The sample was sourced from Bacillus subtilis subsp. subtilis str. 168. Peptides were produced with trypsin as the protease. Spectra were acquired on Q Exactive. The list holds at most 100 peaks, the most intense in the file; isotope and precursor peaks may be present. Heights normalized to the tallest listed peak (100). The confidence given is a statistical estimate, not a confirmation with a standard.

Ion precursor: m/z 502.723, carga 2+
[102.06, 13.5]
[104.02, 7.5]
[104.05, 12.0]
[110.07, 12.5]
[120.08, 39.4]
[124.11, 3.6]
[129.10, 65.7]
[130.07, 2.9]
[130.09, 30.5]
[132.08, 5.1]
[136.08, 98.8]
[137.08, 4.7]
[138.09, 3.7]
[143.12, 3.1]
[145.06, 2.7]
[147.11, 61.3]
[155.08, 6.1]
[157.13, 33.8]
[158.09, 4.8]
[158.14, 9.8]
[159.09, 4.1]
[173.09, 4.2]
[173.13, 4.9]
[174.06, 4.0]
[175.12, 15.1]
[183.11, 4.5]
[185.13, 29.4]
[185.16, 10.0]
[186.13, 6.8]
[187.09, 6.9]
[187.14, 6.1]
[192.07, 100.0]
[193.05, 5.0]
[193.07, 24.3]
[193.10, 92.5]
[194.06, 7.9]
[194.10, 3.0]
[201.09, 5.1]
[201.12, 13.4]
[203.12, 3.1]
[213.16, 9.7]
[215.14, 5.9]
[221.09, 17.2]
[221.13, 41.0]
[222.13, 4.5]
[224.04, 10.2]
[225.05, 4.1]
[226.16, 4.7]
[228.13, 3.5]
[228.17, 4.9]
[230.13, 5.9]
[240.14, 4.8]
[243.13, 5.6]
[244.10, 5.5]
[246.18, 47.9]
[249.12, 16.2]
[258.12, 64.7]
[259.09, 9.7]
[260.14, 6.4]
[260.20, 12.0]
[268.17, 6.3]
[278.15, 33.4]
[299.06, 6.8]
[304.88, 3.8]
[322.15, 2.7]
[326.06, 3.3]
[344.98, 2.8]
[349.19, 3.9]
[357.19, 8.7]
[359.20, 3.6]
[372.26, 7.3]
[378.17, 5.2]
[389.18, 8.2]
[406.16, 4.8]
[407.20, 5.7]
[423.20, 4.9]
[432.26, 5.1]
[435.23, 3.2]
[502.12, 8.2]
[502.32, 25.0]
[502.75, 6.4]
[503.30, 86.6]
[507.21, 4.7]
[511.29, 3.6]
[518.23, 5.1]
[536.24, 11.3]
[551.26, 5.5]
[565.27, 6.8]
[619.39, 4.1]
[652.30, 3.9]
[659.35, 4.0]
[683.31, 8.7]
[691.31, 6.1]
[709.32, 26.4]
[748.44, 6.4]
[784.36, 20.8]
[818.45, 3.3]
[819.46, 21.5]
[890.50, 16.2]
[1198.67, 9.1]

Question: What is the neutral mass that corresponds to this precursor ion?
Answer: 1003.431 Da; that is (m/z − 1.00728) times 2.

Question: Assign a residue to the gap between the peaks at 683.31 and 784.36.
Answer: A residue mass of 101.05, that of threonine (T), matches the observed gap of 101.05.

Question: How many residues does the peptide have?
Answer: The peptide has 8 residues.

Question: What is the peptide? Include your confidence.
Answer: GYTFEEMK (very strong)

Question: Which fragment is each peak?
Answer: {"102.06": "imm(E)", "104.05": "imm(M)", "120.08": "imm(F)", "129.10": "y1-H2O+", "130.09": "y1-NH3+", "136.08": "imm(Y)", "137.08": "imm(Y) isotope", "147.11": "y1+", "193.10": "a2+", "194.10": "a2+ isotope", "221.09": "b2+", "260.14": "y2-H2O+", "278.15": "y2+", "378.17": "internal-TFE", "389.18": "y3-H2O+", "406.16": "internal-FEE", "407.20": "y3+", "507.21": "internal-TFEE", "518.23": "y4-H2O+", "536.24": "y4+", "683.31": "y5+", "784.36": "y6+"}

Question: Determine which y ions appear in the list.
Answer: y1, y2, y3, y4, y5 and y6.

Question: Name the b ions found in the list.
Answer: b2.